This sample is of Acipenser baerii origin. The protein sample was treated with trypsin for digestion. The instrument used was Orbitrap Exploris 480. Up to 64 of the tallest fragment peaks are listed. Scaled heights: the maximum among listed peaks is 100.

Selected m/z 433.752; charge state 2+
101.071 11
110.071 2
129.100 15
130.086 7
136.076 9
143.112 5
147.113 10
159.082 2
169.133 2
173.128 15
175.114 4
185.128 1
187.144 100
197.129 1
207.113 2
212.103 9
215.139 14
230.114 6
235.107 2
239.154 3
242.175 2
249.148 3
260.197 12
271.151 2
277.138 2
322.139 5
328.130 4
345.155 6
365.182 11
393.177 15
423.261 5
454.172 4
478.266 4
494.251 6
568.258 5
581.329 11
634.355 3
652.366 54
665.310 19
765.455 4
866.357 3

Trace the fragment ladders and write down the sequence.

The precursor has m/z 433.752 and charge 2+, which gives a neutral mass of 865.489 Da.

y series, C-terminal residue first, counted from water plus a proton (19.018):
y1 147.113: +128.095 = K
y2 260.197: +113.084 = L/I
y3 423.261: +163.064 = Y
y5 581.329: +158.068 = a gap that may be A + S, or G + T (this step gives no order)
y6 652.366: +71.037 = A
y7 765.455: +113.089 = L/I
Subtract the last y ion from the whole peptide (MH+): 101.04 = T

That gives TLA<158.068>YLK; these steps do not settle the rest. I and L are not distinguished.

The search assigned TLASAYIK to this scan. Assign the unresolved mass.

SA accounts for the 158.068 gap (calc. 158.069).
The peptide's calculated mass is 865.491 Da.

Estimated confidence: very high
Peak labels:
130.086,y1-NH3
136.076,imm. Y
147.113,y1
185.128,internal-LA
187.144,a2
197.129,b2-H2O
207.113,internal-AY-CO
212.103,internal-ASA-H2O
215.139,b2
230.114,internal-ASA
235.107,internal-AY
260.197,y2
322.139,internal-SAY
393.177,internal-ASAY
423.261,y3
581.329,y5
634.355,y6-H2O
652.366,y6
765.455,y7